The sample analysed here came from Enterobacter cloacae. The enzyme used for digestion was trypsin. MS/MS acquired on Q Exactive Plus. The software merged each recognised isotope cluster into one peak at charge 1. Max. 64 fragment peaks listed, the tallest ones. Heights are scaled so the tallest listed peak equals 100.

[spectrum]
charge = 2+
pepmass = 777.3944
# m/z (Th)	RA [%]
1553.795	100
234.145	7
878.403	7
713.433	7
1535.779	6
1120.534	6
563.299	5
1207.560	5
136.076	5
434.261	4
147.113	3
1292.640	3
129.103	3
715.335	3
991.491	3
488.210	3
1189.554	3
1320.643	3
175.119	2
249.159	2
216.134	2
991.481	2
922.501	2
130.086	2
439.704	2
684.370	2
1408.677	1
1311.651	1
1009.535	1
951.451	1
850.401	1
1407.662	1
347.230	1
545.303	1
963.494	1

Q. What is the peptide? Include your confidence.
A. SREDINYIESLSK
Confidence: 0.99

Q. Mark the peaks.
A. 234.145 (y(2)), 878.403 (b(7)), 1120.534 (b(9)), 563.299 (y(5)), 1207.560 (b(10)), 136.076 (Y immonium), 434.261 (y(4)), 147.113 (y(1)), 1292.640 (y(11)-H2O), 129.103 (y(1)-H2O), 715.335 (b(6)), 488.210 (b(4)), 1189.554 (b(10)-H2O), 1320.643 (b(11)), 216.134 (y(2)-H2O), 991.481 (b(8)), 130.086 (y(1)-NH3), 439.704 (b(7)²⁺), 1408.677 (b(12) isotope), 850.401 (a(7)), 1407.662 (b(12)), 347.230 (y(3)), 963.494 (a(8))

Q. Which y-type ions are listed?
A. y1, y2, y3, y4 and y5.

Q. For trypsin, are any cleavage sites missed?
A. Total missed: 1 (after R2).

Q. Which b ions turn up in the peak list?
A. b4, b6, b7, b8, b9, b10, b11 and b12.

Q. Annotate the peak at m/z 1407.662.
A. m/z 1407.662 is identified as b(12), representing the first 12 residues (SREDINYIESLS), charge 1+.